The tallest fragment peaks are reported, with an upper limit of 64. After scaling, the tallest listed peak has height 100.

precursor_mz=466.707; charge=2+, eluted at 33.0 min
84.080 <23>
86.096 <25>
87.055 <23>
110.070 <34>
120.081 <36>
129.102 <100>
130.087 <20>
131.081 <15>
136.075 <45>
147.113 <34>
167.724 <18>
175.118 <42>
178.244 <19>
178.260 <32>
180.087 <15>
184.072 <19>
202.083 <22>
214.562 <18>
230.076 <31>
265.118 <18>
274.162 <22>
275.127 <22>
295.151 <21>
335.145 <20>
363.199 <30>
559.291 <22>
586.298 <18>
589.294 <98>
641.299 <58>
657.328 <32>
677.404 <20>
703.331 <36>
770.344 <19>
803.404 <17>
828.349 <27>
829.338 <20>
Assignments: 175.118 = y1 +R; 363.199 = y3 +TS; 589.294 = y5 +PE; 295.151 = y5^2+; 703.331 = y6 +N; 230.076 = b2 +ND; 87.055 = a1; 202.083 = a2
Sequence: NDNPETSR, 0.95
Formula: C35H57N13O17; Monoisotopic mass: 931.3995 Da; Matched intensity: 28%; Backbone bonds with an ion: 4 of 7; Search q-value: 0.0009; Measured neutral mass: 931.399 Da

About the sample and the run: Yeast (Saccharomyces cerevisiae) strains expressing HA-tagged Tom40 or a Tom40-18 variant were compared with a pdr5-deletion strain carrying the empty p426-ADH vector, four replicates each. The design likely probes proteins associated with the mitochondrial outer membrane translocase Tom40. Recorded for this sample: organism: Saccharomyces cerevisiae. Enzymatic digestion was performed using trypsin. Frag. method: HCD.